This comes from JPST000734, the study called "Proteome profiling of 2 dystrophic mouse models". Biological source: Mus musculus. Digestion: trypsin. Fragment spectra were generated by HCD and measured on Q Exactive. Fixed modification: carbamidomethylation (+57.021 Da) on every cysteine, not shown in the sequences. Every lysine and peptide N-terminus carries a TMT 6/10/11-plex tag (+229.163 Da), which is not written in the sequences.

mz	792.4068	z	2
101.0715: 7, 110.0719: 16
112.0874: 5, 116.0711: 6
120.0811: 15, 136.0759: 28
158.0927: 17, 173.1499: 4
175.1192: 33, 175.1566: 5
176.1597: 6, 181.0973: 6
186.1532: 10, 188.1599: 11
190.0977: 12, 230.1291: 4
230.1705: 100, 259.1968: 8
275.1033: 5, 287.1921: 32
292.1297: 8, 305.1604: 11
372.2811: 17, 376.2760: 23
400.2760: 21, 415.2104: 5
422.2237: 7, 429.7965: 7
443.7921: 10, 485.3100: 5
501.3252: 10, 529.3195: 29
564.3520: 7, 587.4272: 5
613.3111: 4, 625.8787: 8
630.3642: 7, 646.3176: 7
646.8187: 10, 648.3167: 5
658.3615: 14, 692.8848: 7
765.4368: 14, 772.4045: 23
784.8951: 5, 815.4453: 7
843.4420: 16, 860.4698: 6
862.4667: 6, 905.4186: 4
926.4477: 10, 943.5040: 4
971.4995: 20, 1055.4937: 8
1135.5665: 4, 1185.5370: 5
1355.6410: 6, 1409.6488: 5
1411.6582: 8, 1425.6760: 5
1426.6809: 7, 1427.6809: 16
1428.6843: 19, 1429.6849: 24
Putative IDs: {"GLEENAQYQFR": "99%"}
Modifications: only the fixed ones; Formula: C67[13C]4H107N18[15N]O22; Precursor mass error: +3.0 ppm; Explained intensity: 59%; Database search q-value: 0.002; Source protein: Titin (Ttn, A2ASS6); Position in protein: 21044-21054; Peptide ends: one end was not made by the enzyme; Stretches of unproven order: Y8-F10
Interpreted peaks: 230.1705 whole tag | 175.1192 y1 | 287.1921 b1 | 529.3195 b3 | 136.0759 imm(Y) | 772.4045 b5 | 400.2760 b2 | 971.4995 b7 | 158.0927 y1-NH3 | 372.2811 a2 | 843.4420 b6 | 120.0811 imm(F) | 658.3615 b4 | 305.1604 y2-NH3 | 501.3252 a3 | 926.4477 y7 | 292.1297 internal QY | 259.1968 a1 | 1055.4937 y8 | 815.4453 a6 | 101.0715 imm(Q) | 630.3642 a4 | 112.0874 imm(R-NH3) | 613.3111 y4 | 943.5040 a7